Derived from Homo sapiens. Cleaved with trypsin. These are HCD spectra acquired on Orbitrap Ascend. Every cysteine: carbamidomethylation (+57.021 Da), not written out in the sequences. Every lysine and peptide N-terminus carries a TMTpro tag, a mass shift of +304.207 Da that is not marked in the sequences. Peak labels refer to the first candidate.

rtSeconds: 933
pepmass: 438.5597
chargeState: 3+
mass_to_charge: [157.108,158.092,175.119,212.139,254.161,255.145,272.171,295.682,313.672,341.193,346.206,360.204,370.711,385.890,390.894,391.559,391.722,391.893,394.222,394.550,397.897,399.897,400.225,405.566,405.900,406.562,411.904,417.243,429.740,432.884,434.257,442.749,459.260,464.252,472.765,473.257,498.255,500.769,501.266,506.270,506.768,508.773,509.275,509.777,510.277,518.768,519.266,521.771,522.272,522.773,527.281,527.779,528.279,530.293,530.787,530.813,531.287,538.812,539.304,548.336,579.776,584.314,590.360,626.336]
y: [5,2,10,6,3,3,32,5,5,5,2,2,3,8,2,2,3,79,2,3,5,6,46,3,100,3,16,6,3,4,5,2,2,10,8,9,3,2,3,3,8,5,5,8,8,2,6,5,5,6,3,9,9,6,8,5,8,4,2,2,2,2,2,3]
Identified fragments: 157.108 (y1-H2O) | 158.092 (y1-NH3) | 175.119 (y1) | 254.161 (y2-H2O) | 255.145 (y2-NH3) | 272.171 (y2) | 295.682 (b2^2+) | 313.672 (y5-H3PO4^2+) | 341.193 (y3-H3PO4) | 360.204 (b3^2+) | 391.722 (y6-H3PO4^2+) | 405.900 (parent-H3PO4^3+) | 429.740 (b4-NH3^2+) | 432.884 (parent-NH3^3+) | 434.257 (b1) | 472.765 (b5-H3PO4^2+) | 590.360 (b2) | 626.336 (y5-H3PO4)
Sequence: ERERS[Phospho]PR
Probability: 99%
Modified residues: phosphorylation on S5 | Molecular formula: C44[13C]7H90N17[15N]2O19P | Theoretical neutral mass: 1312.6574 Da | Observed mass: 1312.657 Da